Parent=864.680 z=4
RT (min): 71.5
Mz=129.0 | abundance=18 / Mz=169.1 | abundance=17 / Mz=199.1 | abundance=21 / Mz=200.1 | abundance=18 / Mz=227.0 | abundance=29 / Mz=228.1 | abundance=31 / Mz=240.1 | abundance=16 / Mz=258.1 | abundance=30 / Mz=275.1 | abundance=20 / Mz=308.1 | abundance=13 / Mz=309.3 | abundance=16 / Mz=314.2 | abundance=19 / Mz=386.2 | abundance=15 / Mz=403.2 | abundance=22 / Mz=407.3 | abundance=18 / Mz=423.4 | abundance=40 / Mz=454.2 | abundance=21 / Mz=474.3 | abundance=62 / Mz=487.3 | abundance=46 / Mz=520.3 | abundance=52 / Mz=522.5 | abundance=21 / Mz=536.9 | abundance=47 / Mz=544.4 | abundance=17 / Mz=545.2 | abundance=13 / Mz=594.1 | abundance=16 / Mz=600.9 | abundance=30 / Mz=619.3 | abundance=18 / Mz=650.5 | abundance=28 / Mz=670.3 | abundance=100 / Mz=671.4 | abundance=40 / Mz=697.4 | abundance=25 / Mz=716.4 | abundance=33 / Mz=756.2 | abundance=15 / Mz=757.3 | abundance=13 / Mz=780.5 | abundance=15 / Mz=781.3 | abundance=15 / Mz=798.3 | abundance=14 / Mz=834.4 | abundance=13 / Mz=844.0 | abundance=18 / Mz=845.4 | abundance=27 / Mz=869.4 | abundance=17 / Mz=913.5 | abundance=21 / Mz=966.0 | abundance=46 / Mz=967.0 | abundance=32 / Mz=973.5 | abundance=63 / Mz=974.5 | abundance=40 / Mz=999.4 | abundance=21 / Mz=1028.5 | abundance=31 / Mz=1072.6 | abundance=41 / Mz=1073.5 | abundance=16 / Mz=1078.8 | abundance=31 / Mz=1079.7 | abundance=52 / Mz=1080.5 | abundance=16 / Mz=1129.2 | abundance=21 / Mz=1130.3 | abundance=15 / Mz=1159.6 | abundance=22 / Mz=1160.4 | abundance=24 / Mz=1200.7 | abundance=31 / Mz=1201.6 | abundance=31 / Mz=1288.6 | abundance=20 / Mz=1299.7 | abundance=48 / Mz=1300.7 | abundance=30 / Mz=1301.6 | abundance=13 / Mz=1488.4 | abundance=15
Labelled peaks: 275.1 [y2+ +QK]; 403.2 [y3+ +Q]; 474.3 [y4+ +A]; 670.3 [y6+ +PV]; 798.3 [y7+ +Q]; 913.5 [y8+ +D]; 1028.5 [y9+ +D]; 1159.6 [y10+ +M]; 1288.6 [y11+ +E]; 966.0 [y17++]; 1078.8 [y19++ +PE]; 308.1 [b3+ +VAH]; 407.3 [b4+ +V]; 520.3 [b5+ +L]; 309.3 [b6++ +P]; 716.4 [b7+ +V]; 845.4 [b8+ +E]; 423.4 [b8++]; 973.5 [b9+ +Q]; 487.3 [b9++]; 1072.6 [b10+ +V]; 536.9 [b10++]; 1200.7 [b11+ +Q]; 600.9 [b11++]; 1299.7 [b12+ +V]; 650.5 [b12++]; 129.0 [y1-H2O+]; 258.1 [y2-NH3+]; 386.2 [y3-NH3+]; 780.5 [y7-H2O+]; 844.0 [y15-H2O++]; 671.4 [y6+ iso1]; 974.5 [b9+ iso1]; 1073.5 [b10+ iso1]; 1300.7 [b12+ iso1]
Possible sequences:
1. VAHVLPVEQVQVPEPESSELEMDDQPVAQQK (prob. 99%)
PTMs: none; Elemental formula: C149H239N39O53S; Cleavages seen: 20 of 30; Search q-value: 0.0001; From protein: Uncharacterized protein LOC735156 isoform X1 (dlgap5.L, A0A8J1LF02); Taxon: Xenopus laevis; Precursor neutral mass: 3454.691 Da; Stretches of unproven order: V1-H3, P13-E14, P15-L20, P26-V27, Q30-K31

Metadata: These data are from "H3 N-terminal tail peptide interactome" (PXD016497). This sample is of Xenopus laevis origin. Sample conditions: material: egg extract; extract: biotinylated H3.3 N-terminal tail peptide pull-down, streptavidin beads. Protein digestion was performed with trypsin. The mass spectrometer used was Orbitrap Fusion, with HCD as the fragmentation method. Expect fragment mass errors of up to 0.5 m/z.